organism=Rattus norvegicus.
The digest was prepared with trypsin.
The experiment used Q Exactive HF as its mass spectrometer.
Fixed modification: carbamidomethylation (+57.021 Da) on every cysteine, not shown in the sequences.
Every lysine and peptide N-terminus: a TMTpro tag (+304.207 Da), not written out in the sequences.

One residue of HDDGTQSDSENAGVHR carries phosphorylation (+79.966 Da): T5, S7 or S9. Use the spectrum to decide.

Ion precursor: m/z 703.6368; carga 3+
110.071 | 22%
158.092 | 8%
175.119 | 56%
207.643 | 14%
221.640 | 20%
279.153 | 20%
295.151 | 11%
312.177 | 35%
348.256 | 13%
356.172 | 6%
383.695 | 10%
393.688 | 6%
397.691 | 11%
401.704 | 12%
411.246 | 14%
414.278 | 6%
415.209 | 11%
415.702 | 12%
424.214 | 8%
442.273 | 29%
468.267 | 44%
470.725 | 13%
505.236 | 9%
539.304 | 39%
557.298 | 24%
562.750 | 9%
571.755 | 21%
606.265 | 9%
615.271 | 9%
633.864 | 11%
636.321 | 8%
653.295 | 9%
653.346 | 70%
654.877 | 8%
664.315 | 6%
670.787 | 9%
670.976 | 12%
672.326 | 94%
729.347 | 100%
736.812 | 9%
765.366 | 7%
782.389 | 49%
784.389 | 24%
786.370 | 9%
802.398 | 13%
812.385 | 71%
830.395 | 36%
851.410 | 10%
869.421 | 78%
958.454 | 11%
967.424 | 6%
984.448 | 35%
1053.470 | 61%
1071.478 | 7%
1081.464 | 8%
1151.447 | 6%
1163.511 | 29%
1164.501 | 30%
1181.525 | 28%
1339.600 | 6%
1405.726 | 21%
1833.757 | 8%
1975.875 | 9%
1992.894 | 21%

The answer is S7, corresponding to HDDGTQS(+79.97)DSENAGVHR. Compatible with b5(2+) at 415.702, b5 at 830.395 and b6 at 958.454: S7. Not compatible: T5. The signal assigned to y8 at 869.421 and y9 at 984.448 is compatible with S7 and not with S9.

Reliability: 99%
Peak identities:
immonium H	110.07
y1-17	158.09
y1	175.12
b1(2+)	221.64
b2(2+)	279.15
y2-17	295.15
y2	312.18
b4-18(2+)	356.17
y3	411.25
a1	414.28
b5(2+)	415.70
b1	442.27
y4	468.27
b6-18(2+)	470.73
y5	539.30
b2	557.30
b8-98(2+)	571.76
b9-98(2+)	615.27
y6-17	636.32
y6	653.35
parent-98(3+)	670.98
b3	672.33
b4	729.35
b11-98(2+)	736.81
y7-17	765.37
y7	782.39
a5	802.40
b5-18	812.39
b5	830.40
y8-18	851.41
y8	869.42
b6	958.45
y9-17	967.42
y9	984.45
y10-98	1053.47
y10	1151.45
y11-98	1181.53
y13-98	1339.60